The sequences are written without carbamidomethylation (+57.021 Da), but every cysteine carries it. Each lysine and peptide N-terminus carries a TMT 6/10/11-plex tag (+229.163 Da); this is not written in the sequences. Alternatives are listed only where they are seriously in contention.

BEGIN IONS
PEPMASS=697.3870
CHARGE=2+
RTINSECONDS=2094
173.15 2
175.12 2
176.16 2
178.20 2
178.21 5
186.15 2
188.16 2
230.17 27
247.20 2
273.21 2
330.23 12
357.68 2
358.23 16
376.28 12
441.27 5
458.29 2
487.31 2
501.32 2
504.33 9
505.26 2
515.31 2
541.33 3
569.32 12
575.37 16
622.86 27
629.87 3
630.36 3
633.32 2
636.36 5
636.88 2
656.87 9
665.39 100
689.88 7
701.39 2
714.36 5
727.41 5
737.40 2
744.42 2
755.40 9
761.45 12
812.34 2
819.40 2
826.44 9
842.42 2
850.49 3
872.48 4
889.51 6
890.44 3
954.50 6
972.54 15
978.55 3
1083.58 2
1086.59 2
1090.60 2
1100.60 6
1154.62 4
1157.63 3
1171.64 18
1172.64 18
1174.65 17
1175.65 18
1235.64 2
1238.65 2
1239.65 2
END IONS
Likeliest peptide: QM(ox)QWAQK, 99%
Monoisotopic mass: 1392.7590 Da; Explained intensity: 58%; Cleavages seen: 6 of 6; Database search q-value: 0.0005; Protein's organism: Mus musculus; Precursor neutral mass: 1392.759 Da; Cleavage: one end was not made by the enzyme; Stretches of unproven order: none
Fragment assignments: 230.17 = whole tag | 330.23 = a1 | 358.23 = b1 | 376.28 = y1 | 441.27 = b2-CH4SO | 487.31 = y2-NH3 | 504.33 = y2 | 505.26 = b2 | 569.32 = b3-CH4SO | 575.37 = y3 | 633.32 = b3 | 665.39 = precursor-CH4SO^2 | 744.42 = y4-NH3 | 755.40 = b4-CH4SO | 761.45 = y4 | 819.40 = b4 | 826.44 = b5-CH4SO | 872.48 = y5-NH3 | 889.51 = y5 | 890.44 = b5 | 954.50 = b6-CH4SO | 972.54 = y6-CH4SO

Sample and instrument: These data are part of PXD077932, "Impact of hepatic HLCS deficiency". In terms of species, the sample is from Mus musculus. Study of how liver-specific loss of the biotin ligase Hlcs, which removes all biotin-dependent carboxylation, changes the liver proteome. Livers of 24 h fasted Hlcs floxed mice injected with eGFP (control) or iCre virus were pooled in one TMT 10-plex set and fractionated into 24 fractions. Sample conditions: run type: fraction series; material: liver; genotype: Hlcs floxed; time: 24 h fasted; tmt mix: eGFP-injected control and iCre-injected Hlcs liver knockout; fraction: 5. Protease for the digest: trypsin. Recorded with HCD fragmentation (instrument: Orbitrap Fusion Lumos).